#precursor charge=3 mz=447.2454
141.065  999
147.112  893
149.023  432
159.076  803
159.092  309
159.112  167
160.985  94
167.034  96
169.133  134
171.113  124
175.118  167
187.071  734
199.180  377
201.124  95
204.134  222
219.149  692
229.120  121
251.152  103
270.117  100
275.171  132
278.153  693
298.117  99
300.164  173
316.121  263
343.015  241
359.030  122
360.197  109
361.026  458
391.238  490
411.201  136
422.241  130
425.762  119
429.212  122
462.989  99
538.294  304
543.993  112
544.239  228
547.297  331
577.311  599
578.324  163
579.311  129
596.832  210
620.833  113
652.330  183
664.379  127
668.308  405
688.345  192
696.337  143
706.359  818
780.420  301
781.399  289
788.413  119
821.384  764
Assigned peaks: 147.112 y(1) +K; 204.134 y(2) +G; 275.171 y(3) +A; 422.241 y(4) +F; 652.330 y(6) +TE; 780.420 y(7) +K; 547.297 y(10)^2 +EAL; 596.832 y(11)^2 +V; 538.294 y(10)-18^2; 429.212 b(4)-18; 219.149 a(2)
Peptide: FVEALKTEFAGK (almost certain, 99%)
Modified residues: none
Theoretical neutral mass: 1338.7184 Da
Cleavages seen: 8 of 11
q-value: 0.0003
Observed mass: 1338.714 Da

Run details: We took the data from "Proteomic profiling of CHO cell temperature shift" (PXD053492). Organism of origin: Cricetulus griseus. Experimental condition: strain: CHO-K1 (monoclonal antibody producing); material: cells; medium: SFM-II; treatment: temperature shift to 31 °C. The protein sample was treated with trypsin for digestion. Run on Orbitrap Eclipse, fragmented with HCD.